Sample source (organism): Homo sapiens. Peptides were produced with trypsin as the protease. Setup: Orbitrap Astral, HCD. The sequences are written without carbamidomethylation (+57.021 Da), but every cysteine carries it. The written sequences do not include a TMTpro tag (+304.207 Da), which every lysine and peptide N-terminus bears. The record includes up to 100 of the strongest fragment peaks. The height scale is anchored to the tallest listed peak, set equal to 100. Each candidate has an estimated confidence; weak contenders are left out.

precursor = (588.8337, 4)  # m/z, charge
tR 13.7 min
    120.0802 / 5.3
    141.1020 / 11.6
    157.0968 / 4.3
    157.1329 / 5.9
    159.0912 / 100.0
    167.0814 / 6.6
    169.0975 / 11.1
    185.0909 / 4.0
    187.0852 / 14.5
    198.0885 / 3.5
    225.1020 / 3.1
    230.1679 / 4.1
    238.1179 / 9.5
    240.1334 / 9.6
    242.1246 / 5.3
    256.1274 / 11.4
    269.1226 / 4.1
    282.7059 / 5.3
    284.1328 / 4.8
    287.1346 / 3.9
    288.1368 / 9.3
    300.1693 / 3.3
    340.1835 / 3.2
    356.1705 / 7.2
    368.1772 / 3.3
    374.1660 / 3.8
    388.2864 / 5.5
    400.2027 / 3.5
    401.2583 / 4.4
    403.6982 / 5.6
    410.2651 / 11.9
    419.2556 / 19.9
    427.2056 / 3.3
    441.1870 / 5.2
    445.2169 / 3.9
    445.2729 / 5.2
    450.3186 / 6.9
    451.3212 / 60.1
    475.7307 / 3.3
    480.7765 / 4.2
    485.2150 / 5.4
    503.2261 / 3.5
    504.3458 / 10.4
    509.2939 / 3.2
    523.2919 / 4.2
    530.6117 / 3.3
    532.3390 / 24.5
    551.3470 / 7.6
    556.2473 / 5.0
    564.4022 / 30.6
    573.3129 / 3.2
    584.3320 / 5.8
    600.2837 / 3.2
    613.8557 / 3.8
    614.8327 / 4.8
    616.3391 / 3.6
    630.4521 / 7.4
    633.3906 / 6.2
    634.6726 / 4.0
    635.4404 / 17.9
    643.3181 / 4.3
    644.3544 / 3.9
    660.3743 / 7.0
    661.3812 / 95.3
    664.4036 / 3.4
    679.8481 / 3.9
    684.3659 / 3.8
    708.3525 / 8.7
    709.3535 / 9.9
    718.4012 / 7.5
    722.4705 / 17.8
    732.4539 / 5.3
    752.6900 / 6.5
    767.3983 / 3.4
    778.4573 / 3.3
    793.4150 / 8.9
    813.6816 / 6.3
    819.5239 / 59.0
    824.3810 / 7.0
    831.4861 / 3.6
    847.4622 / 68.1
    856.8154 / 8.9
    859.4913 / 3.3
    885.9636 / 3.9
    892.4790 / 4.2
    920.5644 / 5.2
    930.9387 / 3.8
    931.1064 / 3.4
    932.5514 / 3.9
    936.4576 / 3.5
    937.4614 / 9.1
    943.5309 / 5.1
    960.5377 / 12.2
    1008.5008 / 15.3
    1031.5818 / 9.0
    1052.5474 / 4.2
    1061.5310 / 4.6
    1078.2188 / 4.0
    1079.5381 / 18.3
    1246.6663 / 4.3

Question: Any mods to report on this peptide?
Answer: Negative.

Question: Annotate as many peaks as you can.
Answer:
157.0968 internal PS-CO
159.0912 immonium W
167.0814 internal PS-H2O
185.0909 internal PS
238.1179 internal PSA-H2O
256.1274 internal PSA
282.7059 y2(2+)
287.1346 internal AGGT
300.1693 internal WI
401.2583 y5-H2O(2+)
410.2651 y5(2+)
419.2556 b1
451.3212 y1
504.3458 a2
532.3390 b2
564.4022 y2
584.3320 precursor-H2O(4+)
633.3906 a3
635.4404 y3
644.3544 b3-NH3
661.3812 b3
722.4705 y4
819.5239 y5
847.4622 b4
920.5644 y6
932.5514 a5
960.5377 b5
1031.5818 b6
1246.6663 b9

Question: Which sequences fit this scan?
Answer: NLEWIAGGTWTPSALK - 0.99

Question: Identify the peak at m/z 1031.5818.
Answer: The peak at m/z 1031.5818 belongs to b6, i.e. the first 6 residues (NLEWIA), charge 1+.

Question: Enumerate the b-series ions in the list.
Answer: b1, b2, b3, b4, b5, b6 and b9.

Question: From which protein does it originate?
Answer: Collagen alpha-2(VI) chain (COL6A2, P12110), residues 693 to 708.